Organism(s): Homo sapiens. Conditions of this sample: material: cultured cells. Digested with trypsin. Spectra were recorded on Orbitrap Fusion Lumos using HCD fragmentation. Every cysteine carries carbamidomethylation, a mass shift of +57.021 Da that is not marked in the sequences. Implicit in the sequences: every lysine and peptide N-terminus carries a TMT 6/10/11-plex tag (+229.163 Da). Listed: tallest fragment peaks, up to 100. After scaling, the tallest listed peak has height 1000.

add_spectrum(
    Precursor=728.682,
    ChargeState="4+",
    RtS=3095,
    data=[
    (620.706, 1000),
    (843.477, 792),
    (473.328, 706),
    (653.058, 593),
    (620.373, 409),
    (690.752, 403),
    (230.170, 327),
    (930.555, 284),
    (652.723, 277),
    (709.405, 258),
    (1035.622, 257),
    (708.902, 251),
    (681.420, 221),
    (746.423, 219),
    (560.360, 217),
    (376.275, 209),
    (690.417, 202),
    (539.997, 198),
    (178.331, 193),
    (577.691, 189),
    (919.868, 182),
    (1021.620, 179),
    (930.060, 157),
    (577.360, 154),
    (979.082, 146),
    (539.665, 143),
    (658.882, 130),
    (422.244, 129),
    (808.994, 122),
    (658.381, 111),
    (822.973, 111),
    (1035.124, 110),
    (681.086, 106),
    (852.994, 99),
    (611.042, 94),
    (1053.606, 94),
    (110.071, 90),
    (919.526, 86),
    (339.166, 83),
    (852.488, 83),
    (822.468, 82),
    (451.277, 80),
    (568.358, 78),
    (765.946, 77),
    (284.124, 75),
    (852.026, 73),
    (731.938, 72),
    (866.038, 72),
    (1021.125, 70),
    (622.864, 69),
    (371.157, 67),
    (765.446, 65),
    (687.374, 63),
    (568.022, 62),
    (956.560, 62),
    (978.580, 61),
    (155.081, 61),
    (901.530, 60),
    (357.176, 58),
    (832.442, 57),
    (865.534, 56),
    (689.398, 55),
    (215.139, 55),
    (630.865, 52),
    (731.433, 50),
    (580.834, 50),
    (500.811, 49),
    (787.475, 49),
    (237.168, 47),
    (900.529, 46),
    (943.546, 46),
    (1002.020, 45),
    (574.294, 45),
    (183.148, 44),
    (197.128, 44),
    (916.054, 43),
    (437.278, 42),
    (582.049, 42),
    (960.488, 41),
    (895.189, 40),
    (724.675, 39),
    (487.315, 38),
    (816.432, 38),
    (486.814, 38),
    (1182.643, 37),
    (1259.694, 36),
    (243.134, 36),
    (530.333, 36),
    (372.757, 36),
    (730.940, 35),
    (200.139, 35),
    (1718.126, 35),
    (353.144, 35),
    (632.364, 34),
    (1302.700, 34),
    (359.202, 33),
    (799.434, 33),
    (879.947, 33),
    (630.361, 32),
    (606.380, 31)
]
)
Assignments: 843.477 y(6) | 473.328 y(2) | 653.058 b(11)³⁺+i | 620.373 b(10)³⁺ | 690.752 b(12)³⁺+i | 230.170 intact tag | 930.555 b(10)²⁺+i | 652.723 b(11)³⁺ | 1035.622 b(12)²⁺+i | 746.423 y(5) | 560.360 y(3) | 376.275 y(1) | 690.417 b(12)³⁺ | 539.997 b(8)³⁺+i | 577.691 b(9)³⁺+i | 930.060 b(10)²⁺ | 577.360 b(9)³⁺ | 539.665 b(8)³⁺ | 422.244 y(6)²⁺ | 808.994 b(8)²⁺ | 1035.124 b(12)²⁺ | 1053.606 y(8) | 339.166 int(QEV-H2O) | 451.277 b(4)²⁺ | 284.124 int(PGE) | 866.038 b(9)²⁺+i | 371.157 int(PGES) | 956.560 y(7) | 978.580 b(11)²⁺ | 357.176 int(QEV) | 865.534 b(9)²⁺ | 689.398 y(4) | 580.834 b(6)²⁺ | 500.811 b(5)²⁺ | 237.168 y(2)²⁺ | 1182.643 y(9) | 630.361 b(7)²⁺
Hits: {"KGQEVCVKIEPIPGESPK": "secure, 99%"}
Backbone bonds with an ion: 14 of 17; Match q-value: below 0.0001; Source protein: Eukaryotic translation initiation factor 5B (EIF5B, O60841); Location: 1153-1170; Species: Homo sapiens; Observed mass: 2910.699 Da